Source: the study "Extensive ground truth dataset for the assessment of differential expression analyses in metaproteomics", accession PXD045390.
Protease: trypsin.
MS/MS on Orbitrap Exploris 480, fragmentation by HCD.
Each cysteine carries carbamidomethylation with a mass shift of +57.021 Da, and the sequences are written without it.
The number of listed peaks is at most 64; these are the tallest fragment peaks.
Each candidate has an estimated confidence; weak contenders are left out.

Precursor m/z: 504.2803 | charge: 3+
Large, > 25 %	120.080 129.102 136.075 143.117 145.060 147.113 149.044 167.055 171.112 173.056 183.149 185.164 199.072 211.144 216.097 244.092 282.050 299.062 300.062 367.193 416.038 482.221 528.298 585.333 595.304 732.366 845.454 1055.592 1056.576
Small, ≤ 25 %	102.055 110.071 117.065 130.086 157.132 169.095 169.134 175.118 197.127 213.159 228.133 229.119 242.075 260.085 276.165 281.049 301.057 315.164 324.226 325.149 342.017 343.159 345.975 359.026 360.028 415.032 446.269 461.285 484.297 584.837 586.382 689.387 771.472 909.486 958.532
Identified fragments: 147.113 is y1 | 367.193 is y3 | 482.221 is y4 | 595.304 is y5 | 732.366 is y6 | 845.454 is y7 | 958.532 is y8 | 1055.592 is y9 | 528.298 is y9^2 | 584.837 is y10^2 | 173.056 is b2 | 244.092 is b3 | 343.159 is b4 | 129.102 is y1-18 | 130.086 is y1-17 | 325.149 is b4-18 | 145.060 is a2 | 216.097 is a3 | 315.164 is a4 | 228.133 is internal GAV | 324.226 is internal LPI | 461.285 is internal PILH | 110.071 is H immonium | 136.075 is Y immonium
Interpretation: DGAVLPILHLN[Deamidated]GYK
Assignment confidence: 98%
Other contenders: none found
PTMs: deamidation on N11; Chemical formula: C70H111N17O20; Calculated mass: 1509.8191 Da; Bonds covered: 11 of 13; Measured neutral mass: 1509.819 Da